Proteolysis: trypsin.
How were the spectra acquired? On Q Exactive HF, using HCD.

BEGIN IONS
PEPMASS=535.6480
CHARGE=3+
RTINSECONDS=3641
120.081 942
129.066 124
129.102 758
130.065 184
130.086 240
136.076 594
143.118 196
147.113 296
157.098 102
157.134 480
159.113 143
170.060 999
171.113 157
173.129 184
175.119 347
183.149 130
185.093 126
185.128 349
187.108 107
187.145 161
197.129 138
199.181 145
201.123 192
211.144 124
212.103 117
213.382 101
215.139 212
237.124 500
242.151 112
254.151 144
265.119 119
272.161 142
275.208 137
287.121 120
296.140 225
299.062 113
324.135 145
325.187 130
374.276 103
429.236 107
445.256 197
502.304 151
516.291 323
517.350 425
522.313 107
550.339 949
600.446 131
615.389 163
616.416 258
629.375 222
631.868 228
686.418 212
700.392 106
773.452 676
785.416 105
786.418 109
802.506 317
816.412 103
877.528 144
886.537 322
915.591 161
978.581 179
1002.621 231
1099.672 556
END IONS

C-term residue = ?
Lysine [K].

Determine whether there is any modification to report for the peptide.
Modifications to report: none.

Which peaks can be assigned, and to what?
129.066 b2 | 129.102 y1-H2O | 130.086 y1-NH3 | 136.076 Imm-Y | 147.113 y1 | 242.151 b3 | 254.151 internal GLT-H2O | 272.161 internal GLT | 275.208 y2 | 325.187 b4-H2O | 374.276 y3 | 429.236 internal ISDL | 550.339 y10^2 | 600.446 y5 | 631.868 y11^2 | 785.416 b8-H2O | 802.506 y7 | 915.591 y8 | 1002.621 y9 | 1099.672 y10

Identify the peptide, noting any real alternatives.
AGLTYPSISDLIVKK
Reliability: very strong, 99%

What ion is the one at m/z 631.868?
m/z 631.868 corresponds to y11^2, i.e. the last 11 residues (YPSISDLIVKK), charge 2+.

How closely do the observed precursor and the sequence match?
The deviation from the calculated m/z of 535.6468 is +2.3 ppm.